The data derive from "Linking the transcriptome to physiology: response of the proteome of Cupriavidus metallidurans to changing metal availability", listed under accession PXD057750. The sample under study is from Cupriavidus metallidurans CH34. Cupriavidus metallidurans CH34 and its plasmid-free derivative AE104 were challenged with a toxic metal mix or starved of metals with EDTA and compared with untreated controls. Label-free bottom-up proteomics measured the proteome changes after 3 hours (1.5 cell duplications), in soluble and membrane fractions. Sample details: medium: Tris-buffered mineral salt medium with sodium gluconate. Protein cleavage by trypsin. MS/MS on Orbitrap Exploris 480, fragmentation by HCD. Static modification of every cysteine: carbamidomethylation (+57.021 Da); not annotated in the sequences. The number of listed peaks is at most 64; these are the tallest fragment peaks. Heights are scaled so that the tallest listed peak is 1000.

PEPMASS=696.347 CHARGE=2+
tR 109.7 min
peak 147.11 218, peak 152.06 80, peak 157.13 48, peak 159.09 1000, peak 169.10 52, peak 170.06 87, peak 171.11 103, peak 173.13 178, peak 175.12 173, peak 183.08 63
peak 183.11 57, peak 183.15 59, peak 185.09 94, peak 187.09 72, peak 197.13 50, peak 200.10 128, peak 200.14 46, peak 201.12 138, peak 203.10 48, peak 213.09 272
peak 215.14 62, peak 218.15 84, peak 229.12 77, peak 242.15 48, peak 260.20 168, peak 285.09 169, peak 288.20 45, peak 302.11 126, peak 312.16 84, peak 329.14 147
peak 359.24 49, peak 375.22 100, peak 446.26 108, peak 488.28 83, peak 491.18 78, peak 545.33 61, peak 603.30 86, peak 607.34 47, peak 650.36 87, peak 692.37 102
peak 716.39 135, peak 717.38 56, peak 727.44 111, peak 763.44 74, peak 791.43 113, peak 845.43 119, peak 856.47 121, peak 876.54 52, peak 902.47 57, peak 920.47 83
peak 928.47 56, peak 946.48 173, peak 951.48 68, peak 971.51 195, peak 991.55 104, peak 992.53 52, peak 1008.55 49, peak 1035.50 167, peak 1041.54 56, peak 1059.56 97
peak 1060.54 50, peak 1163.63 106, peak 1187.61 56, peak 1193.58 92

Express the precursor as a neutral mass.
Applying (m/z − 1.00728) × 2 yields 1390.679 Da.

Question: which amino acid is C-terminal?
Residue: lysine (K).

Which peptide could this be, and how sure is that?
1) GLWDEVM[Oxidation]VADLK	very high

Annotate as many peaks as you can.
147.11 y1, 260.20 y2, 375.22 y3, 446.26 y4, 545.33 y5, 692.37 y6, 791.43 y7, 920.47 y8, 1035.50 y9, 171.11 b2, 727.44 y7-CH4SO, 856.47 y8-CH4SO, 902.47 y8-H2O, 971.51 y9-CH4SO, 491.18 int. DEVM[Oxidation], 159.09 immonium W

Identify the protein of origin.
Ribonucleoside-diphosphate reductase (nrdA, Q1LIR6), residues 825 to 836.

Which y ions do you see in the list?
y1, y2, y3, y4, y5, y6, y7, y8 and y9.